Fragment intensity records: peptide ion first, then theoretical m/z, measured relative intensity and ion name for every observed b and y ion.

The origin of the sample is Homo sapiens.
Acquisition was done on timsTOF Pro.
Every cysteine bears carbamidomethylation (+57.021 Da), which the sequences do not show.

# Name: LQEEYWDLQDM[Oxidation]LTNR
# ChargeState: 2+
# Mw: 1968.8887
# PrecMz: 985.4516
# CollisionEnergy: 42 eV
Mass      Rel. Int. Ion
289.162   100       y2
503.294   79        y4
500.235   77        b4
893.415   60        y7
765.356   57        y6
663.298   54        b5
390.210   54        y3
371.193   50        b3
1121.526  47        y9
242.150   40        b2
1006.499  40        y8
1307.605  40        y10
849.378   36        b6
1470.668  34        y11
1077.489  33        b8
650.329   29        y5
964.405   22        b7
1467.610  15        b11
1205.547  7         b9

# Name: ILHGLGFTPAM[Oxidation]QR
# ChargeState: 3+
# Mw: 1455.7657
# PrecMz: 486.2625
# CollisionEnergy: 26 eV
Mass      Rel. Int. Ion
618.303   100       y5
534.340   64        b5
521.250   55        y4
738.430   54        b7
360.179   48        y6++
421.256   47        b4
309.655   41        y5++
303.178   33        y2
719.350   30        y6
591.361   28        b6
504.287   23        b10++
839.477   23        b8
364.234   22        b3
420.242   18        b8++
450.213   10        y3

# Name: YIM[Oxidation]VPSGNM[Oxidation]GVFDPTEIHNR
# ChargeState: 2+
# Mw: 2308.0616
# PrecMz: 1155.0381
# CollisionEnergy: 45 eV
Mass      Rel. Int. Ion
523.258   100       b4
424.190   69        b3
707.343   64        b6
866.448   56        y7
539.305   51        y4
426.221   30        y3
1128.543  28        y9
620.311   23        b5
668.347   14        y5

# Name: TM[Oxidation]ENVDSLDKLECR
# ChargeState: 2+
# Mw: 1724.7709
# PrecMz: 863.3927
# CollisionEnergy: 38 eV
Mass      Rel. Int. Ion
335.150   100       y2
1262.593  77        b11
705.371   72        y5
591.244   71        b5
464.192   70        y3
820.398   70        y6
492.176   57        b4
706.271   55        b6
1135.541  43        y9
1234.610  40        y10
577.276   36        y4
1149.509  24        b10
906.387   13        b8

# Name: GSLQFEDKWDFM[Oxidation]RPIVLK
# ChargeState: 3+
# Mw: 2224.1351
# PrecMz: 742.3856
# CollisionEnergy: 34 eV
Mass      Rel. Int. Ion
359.265   100       y3
258.145   95        b3
782.421   77        y12++
846.943   76        y13++
983.480   71        b16++
260.197   70        y2
1041.048  62        y16++
724.908   58        y11++
510.307   56        y8++
662.314   54        b6
725.503   52        y6
777.341   52        b7
660.860   51        y10++
386.203   45        b4
1040.022  45        b17++
1206.543  43        b10
533.272   43        b5
984.506   43        y15++
872.539   39        y7
933.946   39        b15++
920.477   36        y14++
569.402   27        y5
1448.808  17        y11

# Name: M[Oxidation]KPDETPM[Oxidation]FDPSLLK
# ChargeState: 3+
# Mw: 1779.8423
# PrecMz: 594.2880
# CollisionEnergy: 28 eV
Mass      Rel. Int. Ion
617.260   100       b5
532.278   74        y9++
557.366   42        y5
753.363   42        y13++
718.308   41        b6
672.393   36        y6
373.281   26        y3
819.461   10        y7

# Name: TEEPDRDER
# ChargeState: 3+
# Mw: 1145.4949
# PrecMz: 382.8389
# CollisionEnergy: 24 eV
Mass      Rel. Int. Ion
394.188   100       y6++
458.710   92        y7++
304.162   91        y2
288.148   85        y4++
231.098   76        b2
419.188   60        y3
345.662   56        y5++
523.231   56        y8++
787.369   38        y6
690.317   28        y5
575.290   21        y4